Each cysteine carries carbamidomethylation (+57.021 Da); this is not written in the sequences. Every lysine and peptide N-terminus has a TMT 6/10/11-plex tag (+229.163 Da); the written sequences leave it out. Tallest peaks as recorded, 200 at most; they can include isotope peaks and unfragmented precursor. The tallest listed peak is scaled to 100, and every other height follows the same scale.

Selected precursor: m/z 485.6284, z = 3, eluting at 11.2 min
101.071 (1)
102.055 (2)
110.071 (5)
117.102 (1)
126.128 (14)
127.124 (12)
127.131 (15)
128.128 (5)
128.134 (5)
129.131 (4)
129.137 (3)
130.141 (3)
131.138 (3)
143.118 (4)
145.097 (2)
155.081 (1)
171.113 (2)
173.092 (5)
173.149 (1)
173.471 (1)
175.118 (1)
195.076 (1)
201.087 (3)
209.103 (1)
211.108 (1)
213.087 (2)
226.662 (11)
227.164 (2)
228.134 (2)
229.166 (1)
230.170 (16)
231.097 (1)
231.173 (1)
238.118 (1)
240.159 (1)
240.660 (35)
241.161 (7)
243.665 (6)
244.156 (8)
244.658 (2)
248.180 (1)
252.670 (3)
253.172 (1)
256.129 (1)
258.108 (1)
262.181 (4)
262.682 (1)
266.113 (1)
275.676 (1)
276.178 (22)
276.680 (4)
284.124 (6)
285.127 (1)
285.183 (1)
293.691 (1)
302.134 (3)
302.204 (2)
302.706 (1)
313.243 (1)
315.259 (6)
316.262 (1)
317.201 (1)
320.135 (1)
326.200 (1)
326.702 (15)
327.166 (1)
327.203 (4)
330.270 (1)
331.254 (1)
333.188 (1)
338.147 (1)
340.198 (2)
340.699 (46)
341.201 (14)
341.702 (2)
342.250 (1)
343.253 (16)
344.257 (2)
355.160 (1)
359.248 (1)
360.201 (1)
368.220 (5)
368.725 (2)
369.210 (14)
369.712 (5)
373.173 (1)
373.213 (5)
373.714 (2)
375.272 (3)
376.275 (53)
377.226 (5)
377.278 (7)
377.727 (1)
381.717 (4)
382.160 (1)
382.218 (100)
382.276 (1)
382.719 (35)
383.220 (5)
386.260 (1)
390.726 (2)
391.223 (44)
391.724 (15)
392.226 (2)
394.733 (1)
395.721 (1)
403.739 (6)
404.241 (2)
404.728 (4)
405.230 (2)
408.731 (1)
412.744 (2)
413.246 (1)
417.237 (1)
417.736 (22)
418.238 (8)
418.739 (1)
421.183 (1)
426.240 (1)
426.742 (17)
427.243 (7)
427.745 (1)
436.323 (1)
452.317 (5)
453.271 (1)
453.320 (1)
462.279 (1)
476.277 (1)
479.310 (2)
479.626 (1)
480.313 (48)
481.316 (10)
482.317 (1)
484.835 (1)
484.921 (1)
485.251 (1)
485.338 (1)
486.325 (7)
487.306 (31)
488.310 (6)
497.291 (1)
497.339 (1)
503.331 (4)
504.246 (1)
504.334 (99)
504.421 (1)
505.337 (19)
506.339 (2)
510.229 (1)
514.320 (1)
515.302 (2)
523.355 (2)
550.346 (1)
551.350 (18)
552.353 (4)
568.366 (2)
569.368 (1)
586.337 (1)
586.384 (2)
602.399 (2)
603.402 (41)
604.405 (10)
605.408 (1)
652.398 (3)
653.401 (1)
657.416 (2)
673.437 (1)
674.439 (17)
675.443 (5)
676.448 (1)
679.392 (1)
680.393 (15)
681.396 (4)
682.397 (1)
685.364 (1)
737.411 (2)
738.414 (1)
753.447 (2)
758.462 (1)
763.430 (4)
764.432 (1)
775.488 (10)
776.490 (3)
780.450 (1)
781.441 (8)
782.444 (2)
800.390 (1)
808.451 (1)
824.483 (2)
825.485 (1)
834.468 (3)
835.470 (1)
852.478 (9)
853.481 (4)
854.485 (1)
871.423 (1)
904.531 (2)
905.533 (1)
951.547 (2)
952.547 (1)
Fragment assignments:
- immonium Q, 101.071
- immonium E, 102.055
- immonium H, 110.071
- tag reporter, 126.128
- tag reporter, 127.124
- tag reporter, 127.131
- tag reporter, 128.128
- tag reporter, 128.134
- tag reporter, 129.131
- tag reporter, 129.137
- tag reporter, 130.141
- tag reporter, 131.138
- int AV-CO, 143.118
- int TA-CO, 145.097
- int TA-H2O, 155.081
- int AV, 171.113
- int TA, 173.092
- int AE, 201.087
- int HA, 209.103
- int ET-H2O, 213.087
- int VQ, 228.134
- tag ion, 230.170
- int ET, 231.097
- tag ion iso1, 231.173
- b2++, 240.660
- b2++ iso1, 241.161
- y2-NH3++, 244.156
- y2-NH3++ iso1, 244.658
- y2++, 252.670
- y2++ iso1, 253.172
- b3++, 276.178
- b3++ iso1, 276.680
- int AET-H2O, 284.124
- int AET-H2O iso1, 285.127
- y3-NH3++, 293.691
- int AET, 302.134
- y3++, 302.204
- y3++ iso1, 302.706
- a1+, 315.259
- a1+ iso1, 316.262
- int HAE-H2O, 320.135
- int HAE, 338.147
- b4++, 340.699
- b4++ iso1, 341.201
- b4++ iso2, 341.702
- b1+, 343.253
- b1+ iso1, 344.257
- y1-NH3+, 359.248
- int AETA, 373.173
- y1+, 376.275
- y1+ iso1, 377.278
- b5-H2O++, 382.218
- b5-H2O++ iso1, 382.719
- b5-H2O++ iso2, 383.220
- b5++, 391.223
- b5++ iso1, 391.724
- b5++ iso2, 392.226
- b6-H2O++, 417.736
- b6-H2O++ iso1, 418.238
- b6-H2O++ iso2, 418.739
- b6++, 426.742
- b6++ iso1, 427.243
- b6++ iso2, 427.745
- a2+, 452.317
- a2+ iso1, 453.320
- b7++, 476.277
- precursor-H2O+++, 479.626
- b2+, 480.313
- b2+ iso1, 481.316
- b2+ iso2, 482.317
- y2-H2O+, 486.325
- y2-NH3+, 487.306
- y2-NH3+ iso1, 488.310
- y2+, 504.334
- y2+ iso1, 505.337
- y2+ iso2, 506.339
- a3+, 523.355
- b3+, 551.350
- b3+ iso1, 552.353
- y3+, 603.402
- y3+ iso1, 604.405
- y3+ iso2, 605.408
- a4+, 652.398
- a4+ iso1, 653.401
- y4-NH3+, 657.416
- y4+, 674.439
- y4+ iso1, 675.443
- y4+ iso2, 676.448
- b4+, 680.393
- b4+ iso1, 681.396
- b4+ iso2, 682.397
- a5+, 753.447
- y5-NH3+, 758.462
- b5-H2O+, 763.430
- b5-H2O+ iso1, 764.432
- y5+, 775.488
- y5+ iso1, 776.490
- b5+, 781.441
- b5+ iso1, 782.444
- a6+, 824.483
- a6+ iso1, 825.485
- b6-H2O+, 834.468
- b6-H2O+ iso1, 835.470
- b6+, 852.478
- b6+ iso1, 853.481
- b6+ iso2, 854.485
- y6+, 904.531
- y6+ iso1, 905.533
- b7+, 951.547
- b7+ iso1, 952.547
Best match: IHAETAVQK
Estimated confidence: 99%
Modifications: only the fixed ones | Monoisotopic mass: 1453.8659 Da | Precursor error: -1.7 ppm | Matched intensity: 85% | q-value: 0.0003 | Protein match: Band 7 domain-containing protein (CTHT_0019930, G0S372) | Location: 259-267 | Species: Chaetomium thermophilum

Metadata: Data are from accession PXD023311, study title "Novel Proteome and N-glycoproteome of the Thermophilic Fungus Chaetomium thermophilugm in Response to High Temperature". Species sampled: Thermochaetoides thermophila. Sample details: strain: CGMCC 3.17990; material: mycelium; medium: CCM medium; time: 3 days growth; temperature: 30, 50 and 55 °C mixed in one TMT set; fraction: 4. Digest: trypsin. Instrument: Q Exactive Plus, HCD.